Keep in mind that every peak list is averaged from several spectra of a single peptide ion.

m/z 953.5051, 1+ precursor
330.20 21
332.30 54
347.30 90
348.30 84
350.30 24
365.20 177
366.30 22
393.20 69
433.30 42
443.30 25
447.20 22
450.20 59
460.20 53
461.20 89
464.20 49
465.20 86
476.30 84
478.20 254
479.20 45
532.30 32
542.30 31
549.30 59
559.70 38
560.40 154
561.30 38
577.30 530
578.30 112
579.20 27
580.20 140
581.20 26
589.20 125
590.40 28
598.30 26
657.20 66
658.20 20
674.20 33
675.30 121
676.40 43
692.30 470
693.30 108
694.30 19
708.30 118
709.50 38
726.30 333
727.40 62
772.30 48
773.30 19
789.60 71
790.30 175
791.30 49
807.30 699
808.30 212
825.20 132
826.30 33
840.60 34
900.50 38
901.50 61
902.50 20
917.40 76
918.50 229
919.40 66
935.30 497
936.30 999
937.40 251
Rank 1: LNHLVDDK - 0.99
Elemental formula: C41H68N12O14
Intensity explained: 49%
Cleavages seen: 6 of 7
Stretches of unproven order: L1-N2
Matched peaks:
476.30  y4
589.20  y5
726.30  y6
365.20  b3
478.20  b4
577.30  b5
692.30  b6
807.30  b7
708.30  y6-H2O
935.30  parent-H2O
366.30  b3 iso1
479.20  b4 iso1
578.30  b5 iso1
693.30  b6 iso1
727.40  y6 iso1
808.30  b7 iso1

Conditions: In terms of species, the sample is from Escherichia coli. Fragmentation mode: CID. MS2 resolution: low (0.5 m/z tolerance).